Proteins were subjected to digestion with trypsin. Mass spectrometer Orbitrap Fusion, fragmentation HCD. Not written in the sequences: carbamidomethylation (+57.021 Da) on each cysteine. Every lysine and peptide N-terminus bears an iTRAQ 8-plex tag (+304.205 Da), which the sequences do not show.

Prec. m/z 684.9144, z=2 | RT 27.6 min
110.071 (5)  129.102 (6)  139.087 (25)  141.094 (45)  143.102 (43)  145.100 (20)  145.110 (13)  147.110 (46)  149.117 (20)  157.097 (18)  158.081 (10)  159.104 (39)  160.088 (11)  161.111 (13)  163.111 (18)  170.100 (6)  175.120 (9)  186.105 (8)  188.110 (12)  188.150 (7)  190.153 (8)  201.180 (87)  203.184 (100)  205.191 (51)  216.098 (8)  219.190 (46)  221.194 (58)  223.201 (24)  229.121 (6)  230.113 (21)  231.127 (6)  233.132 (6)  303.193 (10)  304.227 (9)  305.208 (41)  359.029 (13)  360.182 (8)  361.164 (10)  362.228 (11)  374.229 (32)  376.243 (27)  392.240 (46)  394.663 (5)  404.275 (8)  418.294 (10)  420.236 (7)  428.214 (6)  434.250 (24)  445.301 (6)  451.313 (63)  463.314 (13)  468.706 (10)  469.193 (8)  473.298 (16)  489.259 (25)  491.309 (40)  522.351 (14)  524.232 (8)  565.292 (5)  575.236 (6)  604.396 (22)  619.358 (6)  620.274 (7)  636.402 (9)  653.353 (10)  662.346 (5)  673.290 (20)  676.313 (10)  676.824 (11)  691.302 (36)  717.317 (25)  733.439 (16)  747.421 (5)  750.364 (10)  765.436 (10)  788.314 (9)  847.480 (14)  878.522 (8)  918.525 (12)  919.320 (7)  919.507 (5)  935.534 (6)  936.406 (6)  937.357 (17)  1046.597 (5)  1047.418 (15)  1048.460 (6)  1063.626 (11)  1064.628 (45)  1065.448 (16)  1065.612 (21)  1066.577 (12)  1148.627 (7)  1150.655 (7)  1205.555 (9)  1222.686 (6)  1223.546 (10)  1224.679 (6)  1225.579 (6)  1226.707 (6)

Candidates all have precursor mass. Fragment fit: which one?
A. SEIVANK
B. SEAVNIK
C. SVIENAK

C, that is, SVIENAK.

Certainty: very high
Explained peaks: 392.24 [b1], 451.31 [y1], 463.31 [a2], 473.30 [b2-H2O], 491.31 [b2], 522.35 [y2], 604.40 [b3], 636.40 [y3], 733.44 [b4], 747.42 [y4-H2O], 765.44 [y4], 847.48 [b5], 878.52 [y5], 918.53 [b6]